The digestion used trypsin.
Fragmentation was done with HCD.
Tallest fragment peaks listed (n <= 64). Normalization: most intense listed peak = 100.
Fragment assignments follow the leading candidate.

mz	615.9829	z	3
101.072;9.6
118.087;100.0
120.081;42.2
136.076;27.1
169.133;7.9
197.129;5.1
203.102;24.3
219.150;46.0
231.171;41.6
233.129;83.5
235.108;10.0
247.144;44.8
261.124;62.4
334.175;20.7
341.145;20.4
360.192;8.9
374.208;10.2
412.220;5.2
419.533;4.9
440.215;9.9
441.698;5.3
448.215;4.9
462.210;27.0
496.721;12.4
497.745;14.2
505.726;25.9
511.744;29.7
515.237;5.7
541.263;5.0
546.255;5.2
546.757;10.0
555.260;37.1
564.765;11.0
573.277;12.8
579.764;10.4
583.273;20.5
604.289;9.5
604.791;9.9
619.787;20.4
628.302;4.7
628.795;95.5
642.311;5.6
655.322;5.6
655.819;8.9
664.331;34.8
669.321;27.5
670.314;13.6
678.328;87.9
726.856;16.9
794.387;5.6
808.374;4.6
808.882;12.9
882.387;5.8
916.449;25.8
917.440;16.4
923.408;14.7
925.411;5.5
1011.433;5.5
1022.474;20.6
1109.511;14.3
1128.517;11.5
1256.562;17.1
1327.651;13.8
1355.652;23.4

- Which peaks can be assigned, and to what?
  101.072 imm(Q), 118.087 y1, 120.081 imm(F), 136.076 imm(Y), 169.133 int. VP-CO, 197.129 int. VP, 219.150 a2, 231.171 y2, 233.129 int. PY-CO, 235.108 int. FS, 247.144 b2, 261.124 int. PY, 334.175 b3, 341.145 int. PDQ, 360.192 int. VPY, 374.208 int. PYI, 440.215 int. PDQV, 564.765 b11^2, 583.273 int. PGPHGH, 619.787 b12-H2O^2, 628.795 b12^2, 669.321 b13-H2O^2, 678.328 b13^2, 726.856 b14^2, 916.449 b9, 1128.517 b11, 1327.651 a13, 1355.652 b13

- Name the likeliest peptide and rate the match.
  VFSPGPHGHPDQVPYIV
Chance of being right: 99%

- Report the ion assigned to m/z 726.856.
  The ion b14^2 gives the peak at m/z 726.856; it corresponds to the first 14 residues (VFSPGPHGHPDQVP), charge 2+.

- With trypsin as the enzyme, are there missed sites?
  None.

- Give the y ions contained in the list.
  y1 and y2.